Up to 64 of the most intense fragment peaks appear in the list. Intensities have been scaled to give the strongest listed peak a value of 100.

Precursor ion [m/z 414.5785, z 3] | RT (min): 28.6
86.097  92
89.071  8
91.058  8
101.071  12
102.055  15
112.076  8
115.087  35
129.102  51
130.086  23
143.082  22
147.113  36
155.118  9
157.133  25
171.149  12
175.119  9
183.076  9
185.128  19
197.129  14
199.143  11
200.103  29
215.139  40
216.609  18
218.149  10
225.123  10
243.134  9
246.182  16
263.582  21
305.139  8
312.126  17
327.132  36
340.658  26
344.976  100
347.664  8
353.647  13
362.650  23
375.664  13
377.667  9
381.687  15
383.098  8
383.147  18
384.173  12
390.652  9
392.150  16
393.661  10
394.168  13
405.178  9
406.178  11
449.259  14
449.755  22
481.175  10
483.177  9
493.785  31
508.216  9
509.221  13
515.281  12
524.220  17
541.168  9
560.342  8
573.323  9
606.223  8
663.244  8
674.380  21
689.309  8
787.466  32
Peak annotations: y1 147.113 | y2 246.182 | y5 560.342 | y6 674.380 | y7 787.466 | y9++ 493.785 | b2 143.082 | y1-H2O 129.102 | y1-NH3 130.086 | y8-H2O++ 449.259 | y8-NH3++ 449.755 | a2 115.087 | imm(L/I) 86.097 | imm(Q) 101.071 | imm(E) 102.055
Best match: AAIAQLNGKEVK
How sure: 0.99
Lower-ranked matches: -
Mods: none; Chemical formula: C54H96N16O17; Error: -0.2 ppm; Bond coverage: 7 of 11; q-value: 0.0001; Protein: RNA-binding protein 14 (Rbm14, Q8C2Q3); Observed mass: 1240.714 Da; Residues the ladder does not order: A4-Q5, G8-E10

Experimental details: Sample organism: Mus musculus. Recorded for this sample: strain: NRAS-mutated mouse melanoma cells; material: cultured melanoma cells; medium: HAM F-12 with 10% fetal bovine serum; extract: anti-ARAF immunoprecipitation, on-bead tryptic digest. The proteins underwent trypsin digestion. Tandem mass spectra were obtained on Q Exactive HF-X by means of HCD fragmentation.